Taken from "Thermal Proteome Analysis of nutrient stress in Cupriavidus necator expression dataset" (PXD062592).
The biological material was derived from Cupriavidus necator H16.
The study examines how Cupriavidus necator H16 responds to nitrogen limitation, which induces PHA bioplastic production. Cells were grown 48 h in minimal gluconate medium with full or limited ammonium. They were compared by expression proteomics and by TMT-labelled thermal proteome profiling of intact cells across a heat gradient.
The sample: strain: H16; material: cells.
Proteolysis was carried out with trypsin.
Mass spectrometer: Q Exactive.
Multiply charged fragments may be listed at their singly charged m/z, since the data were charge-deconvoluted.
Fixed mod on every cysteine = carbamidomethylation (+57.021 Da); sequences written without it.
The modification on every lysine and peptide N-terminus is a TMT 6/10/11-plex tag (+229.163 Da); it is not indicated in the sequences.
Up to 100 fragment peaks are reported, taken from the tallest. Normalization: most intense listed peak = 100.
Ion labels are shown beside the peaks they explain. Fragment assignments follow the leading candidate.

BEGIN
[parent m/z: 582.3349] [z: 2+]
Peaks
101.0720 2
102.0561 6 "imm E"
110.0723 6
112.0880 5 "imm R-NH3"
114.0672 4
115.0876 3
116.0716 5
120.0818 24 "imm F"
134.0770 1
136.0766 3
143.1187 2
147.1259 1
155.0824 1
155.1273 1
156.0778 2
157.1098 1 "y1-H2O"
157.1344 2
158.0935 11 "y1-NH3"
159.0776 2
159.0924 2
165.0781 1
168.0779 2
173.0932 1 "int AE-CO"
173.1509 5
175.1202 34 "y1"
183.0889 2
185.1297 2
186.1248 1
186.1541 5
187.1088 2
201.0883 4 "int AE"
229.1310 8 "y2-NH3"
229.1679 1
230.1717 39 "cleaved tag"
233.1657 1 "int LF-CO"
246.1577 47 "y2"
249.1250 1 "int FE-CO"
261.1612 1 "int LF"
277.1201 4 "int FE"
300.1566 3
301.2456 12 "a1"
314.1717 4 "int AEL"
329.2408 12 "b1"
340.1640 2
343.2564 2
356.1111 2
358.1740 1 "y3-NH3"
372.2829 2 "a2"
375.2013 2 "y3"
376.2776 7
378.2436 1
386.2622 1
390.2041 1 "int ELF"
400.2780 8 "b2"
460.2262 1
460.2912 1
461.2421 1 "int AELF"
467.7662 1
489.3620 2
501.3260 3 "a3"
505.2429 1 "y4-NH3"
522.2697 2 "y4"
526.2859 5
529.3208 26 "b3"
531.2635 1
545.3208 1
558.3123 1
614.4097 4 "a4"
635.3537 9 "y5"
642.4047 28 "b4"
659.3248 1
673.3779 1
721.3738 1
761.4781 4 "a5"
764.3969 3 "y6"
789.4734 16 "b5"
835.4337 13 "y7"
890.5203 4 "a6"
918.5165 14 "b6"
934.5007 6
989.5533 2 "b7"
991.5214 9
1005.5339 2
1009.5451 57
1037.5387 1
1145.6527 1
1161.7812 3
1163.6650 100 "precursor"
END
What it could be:
* VAELFEAR, secure
Formula: C50[13C]4H87N12[15N]O15; Intensity explained: 73%; Backbone bonds with an ion: 7 of 7; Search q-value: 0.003; From protein: DNA-directed RNA polymerase subunit beta' (rpoC, Q0K607); Neutral mass: 1162.655 Da; Order not fixed by the main ion series: none